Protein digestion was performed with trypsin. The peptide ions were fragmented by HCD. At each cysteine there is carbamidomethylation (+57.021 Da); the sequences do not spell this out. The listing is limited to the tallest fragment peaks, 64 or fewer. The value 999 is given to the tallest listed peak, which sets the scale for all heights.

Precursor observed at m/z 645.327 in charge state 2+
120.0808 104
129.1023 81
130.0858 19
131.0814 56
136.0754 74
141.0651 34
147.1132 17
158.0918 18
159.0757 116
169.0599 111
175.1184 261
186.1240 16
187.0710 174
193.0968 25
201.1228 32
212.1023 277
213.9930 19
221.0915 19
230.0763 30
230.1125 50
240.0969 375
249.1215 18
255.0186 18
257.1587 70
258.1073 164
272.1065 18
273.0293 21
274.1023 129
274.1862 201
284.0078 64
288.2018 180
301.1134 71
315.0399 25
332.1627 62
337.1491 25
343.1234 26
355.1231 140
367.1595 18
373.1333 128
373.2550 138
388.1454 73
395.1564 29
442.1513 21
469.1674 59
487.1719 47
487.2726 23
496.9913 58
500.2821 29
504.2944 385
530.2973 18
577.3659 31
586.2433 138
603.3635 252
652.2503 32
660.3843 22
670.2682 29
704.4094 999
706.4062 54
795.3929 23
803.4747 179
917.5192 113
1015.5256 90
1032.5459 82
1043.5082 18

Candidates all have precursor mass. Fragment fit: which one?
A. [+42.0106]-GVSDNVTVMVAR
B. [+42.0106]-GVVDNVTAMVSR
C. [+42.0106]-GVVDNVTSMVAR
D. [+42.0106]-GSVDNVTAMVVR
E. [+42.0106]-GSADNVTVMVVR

E fits best.

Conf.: near certain, 99%
Assignments: y1 at 175.1184, y2 at 274.1862, y3 at 373.2550, y4 at 504.2944, y5 at 603.3635, y6 at 704.4094, y7 at 803.4747, y8 at 917.5192, y9 at 1032.5459, b2 at 187.0710, b3 at 258.1073, b4 at 373.1333, b5 at 487.1719, b6 at 586.2433, y1-NH3 at 158.0918, y2-NH3 at 257.1587, y4-NH3 at 487.2726, y9-NH3 at 1015.5256, b2-H2O at 169.0599, b3-H2O at 240.0969, b4-H2O at 355.1231, b5-H2O at 469.1674, b7-NH3 at 670.2682, a2 at 159.0757, a3 at 230.1125, VT internal at 201.1228, DN internal at 230.0763, SAD internal at 274.1023, ADN internal at 301.1134, TVM internal at 332.1627, SADN internal at 388.1454